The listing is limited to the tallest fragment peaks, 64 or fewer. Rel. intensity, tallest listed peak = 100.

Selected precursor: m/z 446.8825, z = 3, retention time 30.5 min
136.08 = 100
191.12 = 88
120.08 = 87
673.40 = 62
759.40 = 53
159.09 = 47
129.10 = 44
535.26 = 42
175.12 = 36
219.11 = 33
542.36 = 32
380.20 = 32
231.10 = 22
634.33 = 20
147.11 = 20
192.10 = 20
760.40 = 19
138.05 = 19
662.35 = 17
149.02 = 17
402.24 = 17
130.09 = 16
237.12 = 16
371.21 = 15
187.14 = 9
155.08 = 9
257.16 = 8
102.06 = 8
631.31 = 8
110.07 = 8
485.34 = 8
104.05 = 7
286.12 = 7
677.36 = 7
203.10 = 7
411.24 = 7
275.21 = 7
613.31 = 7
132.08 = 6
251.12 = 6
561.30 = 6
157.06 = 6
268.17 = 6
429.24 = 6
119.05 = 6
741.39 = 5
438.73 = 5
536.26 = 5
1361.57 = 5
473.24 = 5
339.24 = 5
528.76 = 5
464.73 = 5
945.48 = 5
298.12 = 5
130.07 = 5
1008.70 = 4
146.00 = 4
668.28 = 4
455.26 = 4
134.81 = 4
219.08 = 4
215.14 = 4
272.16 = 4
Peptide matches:
* YTEWPTEREK: 99%
PTMs: none | Elemental formula: C60H87N15O20 | Calculated monoisotopic mass: 1337.6252 Da | Error: +0.4 ppm | Bond coverage: 5 of 9 | Taxon: Homo sapiens | Order not shown by the fragments: Y1-E3, E7-E9
Assigned peaks:
147.11,y1+ +K
561.30,y4+ +ERE
662.35,y5+ +T
759.40,y6+ +P
380.20,y6++
945.48,y7+ +W
473.24,y7++
129.10,y1-H2O+
130.09,y1-NH3+
741.39,y6-H2O+
464.73,y7-NH3++
528.76,y8-H2O++
237.12,a2+
102.06,imm E
136.08,imm Y
159.09,imm W

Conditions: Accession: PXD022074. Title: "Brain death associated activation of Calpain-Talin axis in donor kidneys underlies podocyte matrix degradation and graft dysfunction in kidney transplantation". The sample analysed here came from Homo sapiens. Experimental condition: run type: fraction series; material: kidney cortex biopsy, pooled; fraction: gel slice 05. The proteins were cleaved with trypsin. Spectrometer: Q Exactive HF.